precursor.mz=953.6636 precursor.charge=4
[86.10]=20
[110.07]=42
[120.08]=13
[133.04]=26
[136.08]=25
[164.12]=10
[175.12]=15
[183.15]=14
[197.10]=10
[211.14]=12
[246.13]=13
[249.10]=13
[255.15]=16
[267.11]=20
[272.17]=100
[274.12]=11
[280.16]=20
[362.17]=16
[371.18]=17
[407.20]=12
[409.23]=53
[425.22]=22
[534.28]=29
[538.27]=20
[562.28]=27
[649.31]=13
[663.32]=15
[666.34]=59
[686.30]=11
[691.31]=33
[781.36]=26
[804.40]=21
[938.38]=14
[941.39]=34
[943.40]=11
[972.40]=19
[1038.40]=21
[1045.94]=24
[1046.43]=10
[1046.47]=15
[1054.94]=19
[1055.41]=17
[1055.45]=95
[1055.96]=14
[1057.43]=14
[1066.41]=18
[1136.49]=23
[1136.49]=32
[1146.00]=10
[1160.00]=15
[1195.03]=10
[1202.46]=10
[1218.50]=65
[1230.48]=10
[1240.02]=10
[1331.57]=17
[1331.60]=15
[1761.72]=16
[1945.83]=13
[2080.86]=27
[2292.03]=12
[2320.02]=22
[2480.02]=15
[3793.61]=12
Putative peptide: VTSHHELC[Carbamidomethyl]GDVC[Carbamidomethyl]GGNHGGSFPLC[Carbamidomethyl]LYNC[Carbamidomethyl]DQEHPR at M+2, secure, 98%
Share of listed intensity explained: 75%
Bond coverage: 18 of 32
Measured neutral mass: 3810.625 Da (M+2 peak)
Residues whose order the peaks leave open: V1-S3, C8-D10, V11-F20, P21-L22
Peak assignments: imm L/I 86.10, imm H 110.07, imm F 120.08, imm C(cam) 133.04, imm Y 136.08, y1 175.12, internal PL-CO 183.15, internal PL 211.14, internal LC[Carbamidomethyl]-CO 246.13, internal HE-H2O 249.10, y2-NH3 255.15, internal HE 267.11, y2 272.17, internal LC[Carbamidomethyl] 274.12, internal PLC[Carbamidomethyl] 371.18, b4-H2O 407.20, y3 409.23, b4 425.22, a5 534.28, y4 538.27, b5 562.28, y5-NH3 649.31, a6 663.32, y5 666.34, b6 691.31, y6 781.36, b7 804.40, y7 941.39, b19-H2O 2+ 972.40, y8-NH3 1038.40, b20-H2O 2+ 1045.94, b20-NH3 2+ 1046.43, b20 2+ 1054.94, y8 1055.45, b10 1136.49, b22 2+ 1160.00, y9 1218.50, b23 2+ 1240.02, y10 1331.57, y30 2+ 1761.72

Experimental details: Biological source: Schistosoma haematobium. The sample: run type: fraction series; strain: Egyptian strain; extract: OFFGEL fraction, trypsin digest; fraction: 14. The digest was prepared with trypsin. The measurements were made on TripleTOF 5600.